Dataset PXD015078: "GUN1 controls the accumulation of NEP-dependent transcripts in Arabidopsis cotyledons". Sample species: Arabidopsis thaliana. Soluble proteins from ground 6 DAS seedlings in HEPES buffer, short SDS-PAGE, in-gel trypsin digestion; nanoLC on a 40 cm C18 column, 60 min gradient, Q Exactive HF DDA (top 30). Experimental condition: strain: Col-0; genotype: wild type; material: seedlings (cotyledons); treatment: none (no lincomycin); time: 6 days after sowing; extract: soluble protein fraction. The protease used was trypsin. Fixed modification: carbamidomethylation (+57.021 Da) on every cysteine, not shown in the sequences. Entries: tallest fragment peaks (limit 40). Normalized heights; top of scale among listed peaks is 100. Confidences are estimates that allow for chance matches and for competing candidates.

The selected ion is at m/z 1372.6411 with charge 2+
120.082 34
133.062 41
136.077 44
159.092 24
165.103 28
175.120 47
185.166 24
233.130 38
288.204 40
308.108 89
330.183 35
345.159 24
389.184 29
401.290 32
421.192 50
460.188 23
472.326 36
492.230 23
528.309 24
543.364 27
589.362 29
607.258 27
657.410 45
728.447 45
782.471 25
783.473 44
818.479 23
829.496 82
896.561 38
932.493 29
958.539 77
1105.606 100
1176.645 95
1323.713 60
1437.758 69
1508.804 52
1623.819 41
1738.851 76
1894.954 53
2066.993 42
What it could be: {"FCLADAGDGVDDANFAFETANAAILR": 0.99}
Elemental formula: C119H178N32O41S; Intensity explained: 73%; Cleavages seen: 22 of 25; Measured neutral mass: 2743.268 Da
Annotation: imm F (120.082), y1 (175.120), y2 (288.204), b2 (308.108), CLA internal (345.159), y3 (401.290), b3 (421.192), CLAD internal (460.188), y4 (472.326), b4 (492.230), y5 (543.364), b5 (607.258), y6 (657.410), y7 (728.447), y8 (829.496), y9 (958.539), y10 (1105.606), y11 (1176.645), y12 (1323.713), y13 (1437.758), y14 (1508.804), y15 (1623.819), y16 (1738.851), y18 (1894.954), y20 (2066.993)